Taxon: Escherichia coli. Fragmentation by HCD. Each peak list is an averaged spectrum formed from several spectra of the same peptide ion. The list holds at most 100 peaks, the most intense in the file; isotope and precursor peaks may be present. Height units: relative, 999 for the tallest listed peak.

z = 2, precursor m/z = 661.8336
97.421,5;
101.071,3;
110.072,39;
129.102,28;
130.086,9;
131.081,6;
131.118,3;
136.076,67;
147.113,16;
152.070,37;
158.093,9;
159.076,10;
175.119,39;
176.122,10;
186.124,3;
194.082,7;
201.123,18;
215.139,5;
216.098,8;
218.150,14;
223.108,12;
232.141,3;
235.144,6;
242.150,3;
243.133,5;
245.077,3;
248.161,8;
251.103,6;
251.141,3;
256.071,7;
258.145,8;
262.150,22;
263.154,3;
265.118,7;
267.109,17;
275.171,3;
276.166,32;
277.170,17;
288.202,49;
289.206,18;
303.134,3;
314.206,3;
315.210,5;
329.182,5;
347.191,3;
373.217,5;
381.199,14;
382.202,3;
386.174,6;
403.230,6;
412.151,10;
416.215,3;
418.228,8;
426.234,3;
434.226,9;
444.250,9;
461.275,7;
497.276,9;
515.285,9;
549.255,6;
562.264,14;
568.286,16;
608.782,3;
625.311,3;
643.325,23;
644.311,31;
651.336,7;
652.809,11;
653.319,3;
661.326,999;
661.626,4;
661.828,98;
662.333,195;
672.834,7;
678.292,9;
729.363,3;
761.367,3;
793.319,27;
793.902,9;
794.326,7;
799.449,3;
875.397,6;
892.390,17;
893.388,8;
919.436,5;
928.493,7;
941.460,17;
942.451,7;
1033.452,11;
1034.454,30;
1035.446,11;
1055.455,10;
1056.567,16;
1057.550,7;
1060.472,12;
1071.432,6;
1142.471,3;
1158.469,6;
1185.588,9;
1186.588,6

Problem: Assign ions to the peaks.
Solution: precursor++ = 661.828, y1+ = 175.119, immonium H = 110.072, b2+ = 267.109, y9+ = 1056.567, precursor-H2O++ = 652.809, y1+ 13C = 176.122, y10+ = 1185.588, y1-NH3+ = 158.093, y8+ = 928.493, y10+ 13C = 1186.588, y2+ = 232.141, immonium Q = 101.071, y7+ = 799.449, precursor-H2O++ 13C = 653.319

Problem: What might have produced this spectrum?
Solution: HEQEAFVLHGR
Match confidence: 99%